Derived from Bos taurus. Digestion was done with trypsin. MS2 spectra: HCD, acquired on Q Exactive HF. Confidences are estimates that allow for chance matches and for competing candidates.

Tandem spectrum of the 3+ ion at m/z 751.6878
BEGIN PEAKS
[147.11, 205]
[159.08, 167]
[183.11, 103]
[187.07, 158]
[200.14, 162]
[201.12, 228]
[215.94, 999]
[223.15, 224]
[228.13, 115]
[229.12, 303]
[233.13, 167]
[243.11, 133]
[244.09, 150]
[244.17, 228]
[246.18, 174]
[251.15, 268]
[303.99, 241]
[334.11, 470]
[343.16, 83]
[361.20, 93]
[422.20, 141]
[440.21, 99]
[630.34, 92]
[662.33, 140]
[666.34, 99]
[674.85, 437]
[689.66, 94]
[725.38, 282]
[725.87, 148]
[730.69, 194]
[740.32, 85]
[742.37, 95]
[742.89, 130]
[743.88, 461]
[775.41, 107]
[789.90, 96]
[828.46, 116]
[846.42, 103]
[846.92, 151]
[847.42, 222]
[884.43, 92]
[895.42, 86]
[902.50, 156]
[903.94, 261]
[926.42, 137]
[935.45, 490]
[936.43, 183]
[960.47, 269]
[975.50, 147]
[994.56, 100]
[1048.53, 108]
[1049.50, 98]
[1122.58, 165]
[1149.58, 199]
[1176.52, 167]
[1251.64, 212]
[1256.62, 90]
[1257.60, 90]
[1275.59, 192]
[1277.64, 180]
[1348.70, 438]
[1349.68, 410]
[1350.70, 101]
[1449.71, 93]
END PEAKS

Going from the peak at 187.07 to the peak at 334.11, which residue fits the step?
A residue mass of 147.04, that of methionine (M) with oxidation, matches the observed gap of 147.04.

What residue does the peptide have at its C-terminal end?
The residue is lysine (K).

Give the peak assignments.
ion	m/z
y(1) +K	147.11
y(2) +P	244.17
y(7)	828.46
y(9) +FF	1122.58
y(10) +E	1251.64
y(11) +P	1348.70
y(11)++	674.85
y(12)++ +T	725.38
y(14)++ +NQ	846.42
y(15)++ +D	903.94
y(16)++ +L	960.47
y(17)+++ +M[+15.9949]	689.66
b(2) +DA	187.07
b(3) +M[+15.9949]	334.11
y(11)-NH3++	666.34
y(15)-NH3++	895.42
b(7)-CH4SO	740.32
a(2)	159.08
int(LDN)	343.16
y(14)++ 13C	846.92
y(14)++ 13C2	847.42

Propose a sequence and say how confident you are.
DAM[+15.9949]LDNQTPEFFQDVNKPK, 99%